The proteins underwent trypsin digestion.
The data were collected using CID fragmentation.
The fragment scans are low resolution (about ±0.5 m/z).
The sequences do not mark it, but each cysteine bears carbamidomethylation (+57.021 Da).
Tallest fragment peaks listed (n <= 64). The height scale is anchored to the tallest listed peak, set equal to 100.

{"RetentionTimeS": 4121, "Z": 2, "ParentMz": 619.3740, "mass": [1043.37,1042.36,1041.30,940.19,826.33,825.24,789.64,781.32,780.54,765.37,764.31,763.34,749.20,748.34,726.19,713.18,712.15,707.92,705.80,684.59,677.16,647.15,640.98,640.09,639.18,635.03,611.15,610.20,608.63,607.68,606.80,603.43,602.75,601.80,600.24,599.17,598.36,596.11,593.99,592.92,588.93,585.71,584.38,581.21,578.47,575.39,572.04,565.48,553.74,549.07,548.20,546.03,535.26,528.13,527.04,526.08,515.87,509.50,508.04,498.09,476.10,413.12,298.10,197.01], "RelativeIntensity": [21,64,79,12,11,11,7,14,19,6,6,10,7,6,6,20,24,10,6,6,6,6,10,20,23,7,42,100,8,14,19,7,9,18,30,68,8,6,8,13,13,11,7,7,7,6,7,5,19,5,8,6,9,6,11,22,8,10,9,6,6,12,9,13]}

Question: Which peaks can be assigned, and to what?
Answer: 599.17 = y(5), 712.15 = y(6), 825.24 = y(7), 940.19 = y(8), 1041.30 = y(9), 197.01 = b(2), 298.10 = b(3), 413.12 = b(4), 526.08 = b(5), 639.18 = b(6), 581.21 = y(5)-H2O, 508.04 = b(5)-H2O, 498.09 = a(5), 610.20 = parent-H2O²⁺, 600.24 = y(5) 13C, 1042.36 = y(9) 13C

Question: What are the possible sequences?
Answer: PVTDLIPLIEK - very strong, 98%

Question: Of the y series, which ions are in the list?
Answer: y5, y6, y7, y8 and y9.

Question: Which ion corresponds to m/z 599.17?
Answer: m/z 599.17 is y(5): the last 5 residues (PLIEK), charge 1+.

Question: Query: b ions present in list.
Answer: b2, b3, b4, b5 and b6.

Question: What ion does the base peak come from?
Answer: Ion: parent-H2O²⁺. m/z: 610.20. Corresponds to the whole peptide after loss of water.